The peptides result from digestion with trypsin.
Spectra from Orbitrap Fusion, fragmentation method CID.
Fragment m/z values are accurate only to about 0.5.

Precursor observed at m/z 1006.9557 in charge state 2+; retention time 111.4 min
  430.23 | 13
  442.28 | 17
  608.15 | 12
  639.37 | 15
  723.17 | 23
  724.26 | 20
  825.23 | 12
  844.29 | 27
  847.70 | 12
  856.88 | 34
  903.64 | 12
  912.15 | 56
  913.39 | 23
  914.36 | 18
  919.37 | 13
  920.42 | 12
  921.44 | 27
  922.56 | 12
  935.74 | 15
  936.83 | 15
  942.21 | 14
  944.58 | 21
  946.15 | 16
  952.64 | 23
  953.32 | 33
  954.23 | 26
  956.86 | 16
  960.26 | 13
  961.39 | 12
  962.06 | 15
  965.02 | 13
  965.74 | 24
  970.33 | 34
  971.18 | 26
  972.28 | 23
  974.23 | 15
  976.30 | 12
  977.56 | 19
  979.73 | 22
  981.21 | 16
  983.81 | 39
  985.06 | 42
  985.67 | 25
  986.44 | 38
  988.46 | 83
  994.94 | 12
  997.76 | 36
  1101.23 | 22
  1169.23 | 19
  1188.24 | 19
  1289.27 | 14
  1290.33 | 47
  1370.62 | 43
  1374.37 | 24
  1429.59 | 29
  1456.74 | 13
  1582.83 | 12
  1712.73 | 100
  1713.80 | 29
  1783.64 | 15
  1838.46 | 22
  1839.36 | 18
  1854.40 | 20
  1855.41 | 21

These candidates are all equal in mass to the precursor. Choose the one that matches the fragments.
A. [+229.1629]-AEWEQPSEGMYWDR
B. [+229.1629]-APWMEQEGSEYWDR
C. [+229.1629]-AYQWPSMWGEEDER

B, sequence [+229.1629]-APWMEQEGSEYWDR. b and y ion matches: 8 for A, 11 for B and 5 for C.

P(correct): 0.99
Fragment assignments: 639.37 (y4), 912.15 (y7), 1169.23 (y9), 1429.59 (y11), 1712.73 (y13), 856.88 (y13²⁺), 844.29 (b5), 1101.23 (b7), 1374.37 (b10), 1838.46 (b13), 997.76 (prec-H2O²⁺), 1713.80 (y13 isotope), 1839.36 (b13 isotope)